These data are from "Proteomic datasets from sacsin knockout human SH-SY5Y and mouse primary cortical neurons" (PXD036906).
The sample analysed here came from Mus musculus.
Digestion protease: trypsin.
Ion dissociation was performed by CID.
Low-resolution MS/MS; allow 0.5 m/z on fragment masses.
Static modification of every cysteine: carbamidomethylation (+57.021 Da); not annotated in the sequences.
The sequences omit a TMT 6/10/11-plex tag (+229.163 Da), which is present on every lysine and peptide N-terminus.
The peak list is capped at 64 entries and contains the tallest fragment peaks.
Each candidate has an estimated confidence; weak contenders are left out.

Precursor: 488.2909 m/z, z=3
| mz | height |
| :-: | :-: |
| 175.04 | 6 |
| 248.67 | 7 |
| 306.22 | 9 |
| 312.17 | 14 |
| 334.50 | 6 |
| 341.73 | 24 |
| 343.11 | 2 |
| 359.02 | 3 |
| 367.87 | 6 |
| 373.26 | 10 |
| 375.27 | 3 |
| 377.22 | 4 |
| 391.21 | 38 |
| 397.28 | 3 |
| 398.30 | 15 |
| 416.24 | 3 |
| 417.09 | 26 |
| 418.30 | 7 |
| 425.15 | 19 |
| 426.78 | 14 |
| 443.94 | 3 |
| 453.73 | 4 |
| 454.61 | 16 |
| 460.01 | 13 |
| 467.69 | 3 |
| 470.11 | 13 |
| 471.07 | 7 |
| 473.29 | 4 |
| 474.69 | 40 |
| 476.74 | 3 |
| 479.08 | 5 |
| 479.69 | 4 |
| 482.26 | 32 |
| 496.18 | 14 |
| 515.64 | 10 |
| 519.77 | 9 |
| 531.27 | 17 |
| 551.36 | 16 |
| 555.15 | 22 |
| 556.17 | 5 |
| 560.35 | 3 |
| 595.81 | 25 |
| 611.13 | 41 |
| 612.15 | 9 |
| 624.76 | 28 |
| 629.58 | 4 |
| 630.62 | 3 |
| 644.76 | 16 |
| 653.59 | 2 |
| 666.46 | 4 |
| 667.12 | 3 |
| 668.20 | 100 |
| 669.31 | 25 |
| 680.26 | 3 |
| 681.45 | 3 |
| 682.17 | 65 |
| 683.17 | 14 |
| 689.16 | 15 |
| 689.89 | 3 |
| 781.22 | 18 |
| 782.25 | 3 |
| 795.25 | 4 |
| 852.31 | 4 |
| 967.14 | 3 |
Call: LPDLIADALHR
Reliability: 99%
Modified residues: only the fixed ones
Molecular formula: C63[13C]4H112N17[15N]O18
Monoisotopic mass: 1461.8507 Da
Intensity explained: 62%
Cleavages seen: 8 of 10
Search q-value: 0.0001
Measured neutral mass: 1461.851 Da
Order not fixed by the main ion series: P2-D3, L9-H10
Fragment matches: y1 175.04, y5(2+) 306.22, y6(2+) or y9(3+) 341.73, b1 343.11, b5(2+) 391.21, y7(2+) 398.30, y3 425.15, b6(2+) 426.78, y8(2+) 454.61, y4-NH3 479.08, p-H2O(3+) 482.26, y4 496.18, b8(2+) 519.77, b3 555.15, b3 13C 556.17, y5 611.13, y5 13C 612.15, b10(2+) 644.76, b4 668.20, b4 13C 669.31, y6 682.17, y6 13C 683.17, b5 781.22, b5 13C 782.25, y7 795.25, b6 852.31